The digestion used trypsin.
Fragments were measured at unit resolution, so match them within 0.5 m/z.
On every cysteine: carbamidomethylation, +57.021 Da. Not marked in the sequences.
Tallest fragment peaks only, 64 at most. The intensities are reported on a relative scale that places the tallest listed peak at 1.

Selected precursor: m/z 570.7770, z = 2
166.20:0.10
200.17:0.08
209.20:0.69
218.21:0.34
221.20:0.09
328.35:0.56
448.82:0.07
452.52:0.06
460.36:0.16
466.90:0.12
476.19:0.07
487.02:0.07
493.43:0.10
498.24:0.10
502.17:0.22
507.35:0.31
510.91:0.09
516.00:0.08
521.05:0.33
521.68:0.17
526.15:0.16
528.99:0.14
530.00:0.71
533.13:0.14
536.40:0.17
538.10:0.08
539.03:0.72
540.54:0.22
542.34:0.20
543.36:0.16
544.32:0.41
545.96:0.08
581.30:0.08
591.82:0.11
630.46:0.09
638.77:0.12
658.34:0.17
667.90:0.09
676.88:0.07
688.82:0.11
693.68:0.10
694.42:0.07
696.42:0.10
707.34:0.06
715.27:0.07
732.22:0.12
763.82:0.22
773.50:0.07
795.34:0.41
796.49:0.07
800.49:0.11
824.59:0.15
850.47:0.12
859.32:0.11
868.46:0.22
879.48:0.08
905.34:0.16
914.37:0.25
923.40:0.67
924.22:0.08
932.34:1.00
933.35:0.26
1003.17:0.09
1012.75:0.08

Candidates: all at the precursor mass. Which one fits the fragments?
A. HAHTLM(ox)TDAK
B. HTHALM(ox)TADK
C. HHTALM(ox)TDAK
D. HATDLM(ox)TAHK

Answer: A
The b and y ions that match come to 11 for A, 6 for B, 7 for C and 6 for D.

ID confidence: very strong
Peak assignments:
y2-H2O: 200.17
b2: 209.20
y2: 218.21
y8++: 466.90
b5-H2O: 542.34
y5: 581.30
y6: 694.42
b6: 707.34
y7: 795.34
y7 isotope: 796.49
b8-H2O: 905.34
y8-H2O: 914.37
b8: 923.40
b8 isotope: 924.22
y8: 932.34
y8 isotope: 933.35